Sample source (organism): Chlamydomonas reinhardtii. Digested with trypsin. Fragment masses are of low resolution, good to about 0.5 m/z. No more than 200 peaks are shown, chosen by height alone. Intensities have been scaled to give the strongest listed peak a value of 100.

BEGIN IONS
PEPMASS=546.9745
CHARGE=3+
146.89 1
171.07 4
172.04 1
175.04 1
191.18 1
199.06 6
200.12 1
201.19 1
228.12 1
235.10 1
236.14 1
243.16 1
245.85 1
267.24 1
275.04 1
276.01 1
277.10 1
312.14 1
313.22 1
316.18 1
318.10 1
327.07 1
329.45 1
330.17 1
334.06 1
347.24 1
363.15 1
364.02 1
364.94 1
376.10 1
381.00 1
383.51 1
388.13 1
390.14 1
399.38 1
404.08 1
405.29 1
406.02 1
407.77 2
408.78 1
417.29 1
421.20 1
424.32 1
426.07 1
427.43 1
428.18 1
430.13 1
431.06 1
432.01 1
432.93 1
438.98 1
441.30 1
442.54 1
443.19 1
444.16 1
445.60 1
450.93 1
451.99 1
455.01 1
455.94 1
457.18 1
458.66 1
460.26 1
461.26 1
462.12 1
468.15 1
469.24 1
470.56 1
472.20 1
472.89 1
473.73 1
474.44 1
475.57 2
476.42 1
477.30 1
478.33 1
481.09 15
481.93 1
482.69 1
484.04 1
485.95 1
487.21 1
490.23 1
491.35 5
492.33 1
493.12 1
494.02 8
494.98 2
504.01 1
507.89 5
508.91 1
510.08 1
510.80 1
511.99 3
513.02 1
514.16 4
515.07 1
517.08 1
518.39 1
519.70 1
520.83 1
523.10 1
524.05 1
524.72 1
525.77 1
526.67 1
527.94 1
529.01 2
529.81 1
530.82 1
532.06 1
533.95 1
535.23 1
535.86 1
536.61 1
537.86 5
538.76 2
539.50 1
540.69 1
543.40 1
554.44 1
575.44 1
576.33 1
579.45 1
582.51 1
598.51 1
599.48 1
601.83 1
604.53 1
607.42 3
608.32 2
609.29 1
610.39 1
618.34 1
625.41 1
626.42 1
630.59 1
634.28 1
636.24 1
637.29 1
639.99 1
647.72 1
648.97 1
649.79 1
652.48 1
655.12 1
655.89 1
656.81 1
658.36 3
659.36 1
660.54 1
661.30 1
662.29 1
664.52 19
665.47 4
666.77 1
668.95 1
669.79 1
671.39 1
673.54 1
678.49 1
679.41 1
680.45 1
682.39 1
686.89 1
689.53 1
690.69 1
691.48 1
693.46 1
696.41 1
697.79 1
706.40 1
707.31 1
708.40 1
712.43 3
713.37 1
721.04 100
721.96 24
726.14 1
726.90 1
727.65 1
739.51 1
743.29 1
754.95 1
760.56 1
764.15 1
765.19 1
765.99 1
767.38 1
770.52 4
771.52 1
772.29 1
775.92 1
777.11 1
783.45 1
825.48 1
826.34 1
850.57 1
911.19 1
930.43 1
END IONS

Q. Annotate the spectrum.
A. 721.04 (y13++); 664.52 (y12++); 481.09 (y13+++); 199.06 (b2+); 507.89 (y9++); 491.35 (b9++); 770.52 (y14++); 514.16 (y14+++); 171.07 (a2+); 658.36 (y6+); 407.77 (y7++); 659.36 (y6+ isotope)

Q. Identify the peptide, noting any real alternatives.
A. VVLNQAAERPAPFAR
How sure: firm

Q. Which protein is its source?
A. Mitochondrial ribosomal protein L22 (CHLRE_05g242950v5, A0A2K3DSG6), residues 331 to 345.

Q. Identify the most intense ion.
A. The ion y13++ accounts for m/z 721.04: the last 13 residues (LNQAAERPAPFAR), charge 2+.

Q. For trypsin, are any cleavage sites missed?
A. No missed cleavages.